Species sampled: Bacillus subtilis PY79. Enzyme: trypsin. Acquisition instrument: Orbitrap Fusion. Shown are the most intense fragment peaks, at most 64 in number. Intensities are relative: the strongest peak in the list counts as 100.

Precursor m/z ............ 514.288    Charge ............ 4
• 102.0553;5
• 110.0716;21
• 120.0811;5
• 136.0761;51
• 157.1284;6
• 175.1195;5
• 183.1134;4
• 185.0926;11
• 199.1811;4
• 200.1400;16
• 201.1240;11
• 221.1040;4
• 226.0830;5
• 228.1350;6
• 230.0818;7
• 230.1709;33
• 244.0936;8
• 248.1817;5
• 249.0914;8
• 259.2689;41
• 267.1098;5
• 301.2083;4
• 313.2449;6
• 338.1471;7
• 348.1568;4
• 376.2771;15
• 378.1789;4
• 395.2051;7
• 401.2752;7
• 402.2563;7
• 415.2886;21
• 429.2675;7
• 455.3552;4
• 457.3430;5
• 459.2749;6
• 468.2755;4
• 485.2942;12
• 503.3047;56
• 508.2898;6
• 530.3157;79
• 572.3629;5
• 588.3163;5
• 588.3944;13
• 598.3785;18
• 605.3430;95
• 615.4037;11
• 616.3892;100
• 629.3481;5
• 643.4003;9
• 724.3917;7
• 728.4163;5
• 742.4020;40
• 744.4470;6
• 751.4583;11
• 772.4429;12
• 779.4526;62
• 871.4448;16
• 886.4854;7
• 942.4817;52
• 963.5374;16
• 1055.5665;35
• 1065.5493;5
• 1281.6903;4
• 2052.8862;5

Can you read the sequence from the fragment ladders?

The neutral mass is 2053.123 Da for the 4+ precursor at m/z 514.288.

y series, reading in from the C-terminus, initial value water plus a proton (19.018):
y1 175.1195: +156.1017 = R
y3 395.2051: +220.0856 = a gap that may be G + Y (this step gives no order)
y4 508.2898: +113.0847 = L/I
y5 605.3430: +97.0532 = P
y6 742.4020: +137.0590 = H
y7 871.4448: +129.0428 = E
y8 942.4817: +71.0369 = A
y9 1055.5665: +113.0848 = L/I
Gap between the last y ion and the whole peptide (MH+): 998.56 = a gap, not read here

From a start of one proton (1.007), the b ions read from the N-terminal end:
b2 415.2886: +414.2813 = a gap that may be G + K(+229.16) (this step gives no order)
b3 530.3157: +115.0271 = D
b4 643.4003: +113.0846 = L/I
b5 772.4429: +129.0426 = E
b6 886.4854: +114.0425 = N

From b 886.4854, y 1055.5665 and the neutral mass: 113.09 = L/I

Result: [414.2813]DLENLLAEHPL[220.0856]R, incomplete where a mass is shown. L stands for leucine or isoleucine, which have the same mass.

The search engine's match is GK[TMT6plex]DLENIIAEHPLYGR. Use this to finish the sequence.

414.2813: GK[TMT6plex], 414.279 by calculation
220.0856: YG, 220.085 by calculation
Its calculated mass is 2053.116 Da, and the precursor gives 2053.123.

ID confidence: 99%
Labelled peaks:
175.1195: y1
395.2051: y3
508.2898: y4
605.3430: y5
742.4020: y6
871.4448: y7
942.4817: y8
1055.5665: y9
415.2886: b2
530.3157: b3
643.4003: b4
772.4429: b5
886.4854: b6
378.1789: y3-NH3
588.3163: y5-NH3
615.4037: a4
744.4470: a5
200.1400: internal NI-CO
226.0830: internal EN-H2O
228.1350: internal NI
244.0936: internal EN
267.1098: internal EH
338.1471: internal AEH
102.0553: Imm-E
110.0716: Imm-H
136.0761: Imm-Y
230.1709: cleaved tag